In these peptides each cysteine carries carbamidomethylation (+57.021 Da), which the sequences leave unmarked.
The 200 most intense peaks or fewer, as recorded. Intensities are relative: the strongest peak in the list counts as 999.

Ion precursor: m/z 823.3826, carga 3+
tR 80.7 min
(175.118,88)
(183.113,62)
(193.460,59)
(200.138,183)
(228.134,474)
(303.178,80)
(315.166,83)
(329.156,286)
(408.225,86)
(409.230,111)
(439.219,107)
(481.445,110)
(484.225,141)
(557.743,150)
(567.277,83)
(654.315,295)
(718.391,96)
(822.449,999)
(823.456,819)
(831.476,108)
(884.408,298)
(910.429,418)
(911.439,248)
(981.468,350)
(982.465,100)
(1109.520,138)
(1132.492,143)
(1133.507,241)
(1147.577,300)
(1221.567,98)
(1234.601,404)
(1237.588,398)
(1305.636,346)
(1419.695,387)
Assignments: 439.219 -> y3, 567.277 -> y4, 910.429 -> y7, 981.468 -> y8, 1109.520 -> y9, 1237.588 -> y11, 329.156 -> b3, 654.315 -> b6, 884.408 -> b8, 1132.492 -> b10, 484.225 -> b9-H2O(2+), 557.743 -> b10-H2O(2+), 228.134 -> internal VGA, 911.439 -> y7 iso1, 982.465 -> y8 iso1
Rank 1: RGDPLDTETM(ox)VGAQASQQQYEK, probability 90%
Monoisotopic mass: 2467.1285 Da | Precursor mass error: -1.0 ppm | Cleavages seen: 10 of 21 | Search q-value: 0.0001 | Precursor neutral mass: 2467.126 Da

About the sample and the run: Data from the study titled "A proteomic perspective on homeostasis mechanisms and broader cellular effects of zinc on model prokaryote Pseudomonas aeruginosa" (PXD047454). Organism of origin: Pseudomonas aeruginosa PAO1. Sample conditions: material: cells; medium: M9 minimal medium; time: 16 h (mid-log phase). Proteolysis was carried out with trypsin. The instrument used was Q Exactive.